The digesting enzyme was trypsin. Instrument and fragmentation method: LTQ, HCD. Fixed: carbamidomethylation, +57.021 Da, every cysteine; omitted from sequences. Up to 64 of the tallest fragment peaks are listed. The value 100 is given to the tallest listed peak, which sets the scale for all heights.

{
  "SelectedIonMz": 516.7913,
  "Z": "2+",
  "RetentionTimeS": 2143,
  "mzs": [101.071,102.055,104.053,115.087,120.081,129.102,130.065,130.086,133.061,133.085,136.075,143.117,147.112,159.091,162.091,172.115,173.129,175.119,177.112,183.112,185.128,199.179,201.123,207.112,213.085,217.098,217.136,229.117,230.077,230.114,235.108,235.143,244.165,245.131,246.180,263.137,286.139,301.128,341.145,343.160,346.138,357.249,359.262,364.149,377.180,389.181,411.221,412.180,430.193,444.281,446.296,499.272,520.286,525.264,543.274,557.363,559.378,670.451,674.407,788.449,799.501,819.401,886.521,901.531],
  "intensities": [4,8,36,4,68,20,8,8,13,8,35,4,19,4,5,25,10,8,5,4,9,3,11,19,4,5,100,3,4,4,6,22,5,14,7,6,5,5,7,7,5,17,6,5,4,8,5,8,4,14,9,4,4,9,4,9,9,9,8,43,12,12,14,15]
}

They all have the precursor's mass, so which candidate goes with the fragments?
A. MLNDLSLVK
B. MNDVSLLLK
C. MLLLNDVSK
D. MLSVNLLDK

It is A, MLNDLSLVK.

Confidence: 99%
Peak identities:
104.053: imm. M
129.102: y1-H2O
130.086: y1-NH3
147.112: y1
217.136: a2
245.131: b2
246.180: y2
343.160: int LND
359.262: y3
430.193: int NDLS
446.296: y4
559.378: y5
674.407: y6
788.449: y7
901.531: y8
Apparently also in the isolation window: FSELISPIK (2+), giving b2 235.108, y3 357.249, b3 364.149, y4 444.281, y5 557.363, y6 670.451, y8 886.521